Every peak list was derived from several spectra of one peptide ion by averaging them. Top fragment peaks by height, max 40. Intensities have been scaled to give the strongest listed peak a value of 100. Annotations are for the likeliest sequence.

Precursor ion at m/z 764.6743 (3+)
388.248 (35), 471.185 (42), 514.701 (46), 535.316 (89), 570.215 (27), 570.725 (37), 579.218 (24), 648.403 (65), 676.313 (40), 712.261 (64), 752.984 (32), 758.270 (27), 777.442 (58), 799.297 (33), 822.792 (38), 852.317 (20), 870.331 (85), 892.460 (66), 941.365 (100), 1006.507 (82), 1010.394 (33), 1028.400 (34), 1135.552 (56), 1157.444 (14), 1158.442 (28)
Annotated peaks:
m/z 388.25: y3
m/z 471.19: b9²⁺
m/z 514.70: b10²⁺
m/z 535.32: y4
m/z 570.22: b11-H2O²⁺
m/z 570.73: b11-H2O²⁺ iso1
m/z 579.22: b11²⁺
m/z 648.40: y5
m/z 676.31: y11²⁺
m/z 712.26: b6
m/z 758.27: b14²⁺
m/z 777.44: y6
m/z 799.30: b7
m/z 822.79: b15²⁺
m/z 852.32: b8-H2O
m/z 870.33: b8
m/z 892.46: y7
m/z 941.37: b9
m/z 1006.51: y8
m/z 1010.39: b10-H2O
m/z 1028.40: b10
m/z 1135.55: y9
m/z 1157.44: b11
Proposed peptide: DGC[+57.0215]HEISAASEENDELFQLK
Posterior probability: 0.99
Elemental formula: C95H146N26O38S; Calculated monoisotopic mass: 2291.0012 Da; Bond coverage: 12 of 19

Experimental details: The specimen is from Zea mays. Fragmentation | CID.